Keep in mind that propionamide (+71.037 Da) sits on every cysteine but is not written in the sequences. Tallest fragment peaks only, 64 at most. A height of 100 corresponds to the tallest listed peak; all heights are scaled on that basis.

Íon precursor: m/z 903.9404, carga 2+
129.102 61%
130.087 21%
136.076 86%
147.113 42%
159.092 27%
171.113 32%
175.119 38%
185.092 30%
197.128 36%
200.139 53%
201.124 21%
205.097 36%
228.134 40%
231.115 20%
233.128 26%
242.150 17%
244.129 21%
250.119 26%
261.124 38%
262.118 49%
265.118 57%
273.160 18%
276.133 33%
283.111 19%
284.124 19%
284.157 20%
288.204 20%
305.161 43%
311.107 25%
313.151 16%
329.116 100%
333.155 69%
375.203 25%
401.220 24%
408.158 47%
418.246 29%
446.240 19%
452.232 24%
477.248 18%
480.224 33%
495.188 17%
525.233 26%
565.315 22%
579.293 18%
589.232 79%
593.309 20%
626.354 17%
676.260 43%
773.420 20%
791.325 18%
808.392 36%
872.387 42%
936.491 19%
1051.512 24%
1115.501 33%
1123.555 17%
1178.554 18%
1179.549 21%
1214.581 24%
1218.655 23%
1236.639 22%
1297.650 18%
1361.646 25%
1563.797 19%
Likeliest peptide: IGFGAFVDKPVSPYM(+15.99)Y
P(correct): 0.99
Calculated monoisotopic mass: 1805.8698 Da; Matched intensity: 50%; Source protein: Integrin beta-3 (ITGB3, P05106); Residues: 177-192; Peptide ends: one end was not made by the enzyme; Residues the ladder does not order: I1-G2, F3-G4, D8-K9, P10-V11, P13-Y14, M15-Y16
Fragment matches:
129.102 61% = ?
130.087 21% = ?
136.076 86% = imm. Y
147.113 42% = ?
159.092 27% = ?
171.113 32% = b2
175.119 38% = ?
185.092 30% = ?
197.128 36% = ?
200.139 53% = ?
201.124 21% = ?
205.097 36% = ?
228.134 40% = ?
231.115 20% = ?
233.128 26% = ?
242.150 17% = ?
244.129 21% = ?
250.119 26% = ?
261.124 38% = ?
262.118 49% = internal-GFG
265.118 57% = y2-CH4SO
273.160 18% = ?
276.133 33% = internal-FGA
283.111 19% = ?
284.124 19% = ?
284.157 20% = ?
288.204 20% = ?
305.161 43% = ?
311.107 25% = y2-H2O
313.151 16% = ?
329.116 100% = y2
333.155 69% = internal-GFGA
375.203 25% = b4
401.220 24% = ?
408.158 47% = internal-PYM(+15.99)
418.246 29% = a5
446.240 19% = b5
452.232 24% = ?
477.248 18% = ?
480.224 33% = ?
495.188 17% = internal-SPYM(+15.99)
525.233 26% = y4-CH4SO
565.315 22% = a6
579.293 18% = ?
589.232 79% = y4
593.309 20% = b6
626.354 17% = ?
676.260 43% = y5
773.420 20% = ?
791.325 18% = ?
808.392 36% = y7-CH4SO
872.387 42% = y7
936.491 19% = ?
1051.512 24% = y9-CH4SO
1115.501 33% = y9
1123.555 17% = ?
1178.554 18% = ?
1179.549 21% = ?
1214.581 24% = y10
1218.655 23% = b12
1236.639 22% = ?
1297.650 18% = y11-CH4SO
1361.646 25% = y11
1563.797 19% = ?

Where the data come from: This sample is of Homo sapiens origin. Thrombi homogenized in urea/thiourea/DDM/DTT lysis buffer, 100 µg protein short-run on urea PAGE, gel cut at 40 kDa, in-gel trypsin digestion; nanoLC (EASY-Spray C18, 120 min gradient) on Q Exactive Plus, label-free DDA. Cleaved with trypsin. The data were collected using HCD fragmentation.